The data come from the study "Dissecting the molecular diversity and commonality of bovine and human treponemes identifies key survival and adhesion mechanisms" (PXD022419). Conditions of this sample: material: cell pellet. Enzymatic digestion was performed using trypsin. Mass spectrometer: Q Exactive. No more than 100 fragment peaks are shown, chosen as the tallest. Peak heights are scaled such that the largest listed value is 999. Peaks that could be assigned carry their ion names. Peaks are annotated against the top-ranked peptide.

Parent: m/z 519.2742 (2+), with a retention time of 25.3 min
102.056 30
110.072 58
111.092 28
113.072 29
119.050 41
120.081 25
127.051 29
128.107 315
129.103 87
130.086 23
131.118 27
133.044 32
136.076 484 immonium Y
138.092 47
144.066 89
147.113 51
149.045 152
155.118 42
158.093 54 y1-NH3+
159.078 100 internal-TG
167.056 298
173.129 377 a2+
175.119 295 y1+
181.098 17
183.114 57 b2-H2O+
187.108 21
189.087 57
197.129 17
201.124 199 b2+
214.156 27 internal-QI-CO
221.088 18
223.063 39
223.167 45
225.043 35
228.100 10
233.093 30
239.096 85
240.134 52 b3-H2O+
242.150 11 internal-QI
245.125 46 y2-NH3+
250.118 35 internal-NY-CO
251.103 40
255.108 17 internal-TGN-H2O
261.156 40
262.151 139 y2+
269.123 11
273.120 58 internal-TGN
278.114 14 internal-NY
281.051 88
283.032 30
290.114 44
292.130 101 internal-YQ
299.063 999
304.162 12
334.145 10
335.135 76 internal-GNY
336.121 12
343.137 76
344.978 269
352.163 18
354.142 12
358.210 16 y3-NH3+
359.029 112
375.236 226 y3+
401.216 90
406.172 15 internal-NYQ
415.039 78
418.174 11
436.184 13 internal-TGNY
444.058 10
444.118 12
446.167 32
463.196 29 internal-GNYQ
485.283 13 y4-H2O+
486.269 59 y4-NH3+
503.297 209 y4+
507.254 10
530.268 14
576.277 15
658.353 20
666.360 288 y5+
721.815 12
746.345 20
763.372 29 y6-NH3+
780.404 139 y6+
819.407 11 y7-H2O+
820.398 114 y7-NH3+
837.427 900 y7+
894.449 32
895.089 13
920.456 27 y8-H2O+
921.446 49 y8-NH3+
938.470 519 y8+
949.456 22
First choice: VTGNYQISR
P(correct): 99%
Mods: none; Elemental formula: C44H72N14O15; Calculated monoisotopic mass: 1036.5302 Da; Matched intensity: 55%